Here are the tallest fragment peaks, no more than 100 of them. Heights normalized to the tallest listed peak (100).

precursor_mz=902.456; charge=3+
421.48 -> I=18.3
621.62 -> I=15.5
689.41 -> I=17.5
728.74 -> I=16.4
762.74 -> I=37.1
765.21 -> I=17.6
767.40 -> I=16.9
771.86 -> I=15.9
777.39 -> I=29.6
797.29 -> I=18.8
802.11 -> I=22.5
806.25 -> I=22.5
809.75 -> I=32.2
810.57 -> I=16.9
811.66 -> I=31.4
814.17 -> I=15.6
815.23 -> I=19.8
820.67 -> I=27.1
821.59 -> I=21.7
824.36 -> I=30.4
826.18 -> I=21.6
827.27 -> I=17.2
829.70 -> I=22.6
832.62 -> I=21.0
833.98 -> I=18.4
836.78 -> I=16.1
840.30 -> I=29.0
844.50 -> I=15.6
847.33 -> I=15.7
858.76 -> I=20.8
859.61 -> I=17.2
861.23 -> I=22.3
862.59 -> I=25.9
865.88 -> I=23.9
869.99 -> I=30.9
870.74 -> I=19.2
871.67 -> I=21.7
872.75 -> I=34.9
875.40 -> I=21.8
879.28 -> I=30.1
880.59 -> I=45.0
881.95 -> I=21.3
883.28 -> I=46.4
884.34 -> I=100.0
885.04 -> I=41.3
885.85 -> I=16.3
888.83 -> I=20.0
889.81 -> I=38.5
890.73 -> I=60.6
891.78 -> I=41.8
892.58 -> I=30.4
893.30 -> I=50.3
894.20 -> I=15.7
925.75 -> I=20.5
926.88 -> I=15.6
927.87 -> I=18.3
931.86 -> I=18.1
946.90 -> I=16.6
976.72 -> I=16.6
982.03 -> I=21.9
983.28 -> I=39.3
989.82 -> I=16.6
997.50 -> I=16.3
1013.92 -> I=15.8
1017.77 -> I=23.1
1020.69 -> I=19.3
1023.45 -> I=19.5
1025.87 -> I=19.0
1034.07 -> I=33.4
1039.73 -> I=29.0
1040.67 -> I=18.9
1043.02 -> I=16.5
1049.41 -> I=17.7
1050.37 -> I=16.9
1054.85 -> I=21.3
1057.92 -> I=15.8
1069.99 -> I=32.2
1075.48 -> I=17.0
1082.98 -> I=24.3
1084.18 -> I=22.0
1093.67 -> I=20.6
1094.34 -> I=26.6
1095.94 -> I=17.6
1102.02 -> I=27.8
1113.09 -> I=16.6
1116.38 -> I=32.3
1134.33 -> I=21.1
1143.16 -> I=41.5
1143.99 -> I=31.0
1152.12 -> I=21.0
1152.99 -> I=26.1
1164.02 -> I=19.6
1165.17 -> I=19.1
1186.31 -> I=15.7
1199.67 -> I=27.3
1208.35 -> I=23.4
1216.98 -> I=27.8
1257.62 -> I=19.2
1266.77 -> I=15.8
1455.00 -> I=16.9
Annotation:
| m/z | ion |
|---|---|
| 1034.07 | y18 2+ |
| 777.39 | b16 2+ |
| 833.98 | b17 2+ |
| 890.73 | b18 2+ |
| 1093.67 | b21 2+ |
| 1143.16 | b22 2+ |
Call: GNPVGTIAANDSVEEVLNYNQVFVR [high]
PTMs: none; Theoretical neutral mass: 2704.3457 Da; Explained intensity: 8%; Cleavages seen: 6 of 24; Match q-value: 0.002; Protein match: Alkaline/neutral invertase (SELMODRAFT_163303, D8TEN5); Residues: 18-42; Species: Selaginella moellendorffii; Neutral mass: 2704.346 Da

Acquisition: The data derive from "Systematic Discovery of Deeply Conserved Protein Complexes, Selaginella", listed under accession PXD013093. The sample analysed here came from Selaginella moellendorffii. Experimental condition: run type: fraction series; material: green tissue; extract: native protein extract, size exclusion chromatography; fraction: SEC fraction 12. The protein sample was treated with trypsin for digestion. The mass spectrometer used for acquisition was Orbitrap Fusion Lumos. Fragments were measured at unit resolution, so match them within 0.5 m/z.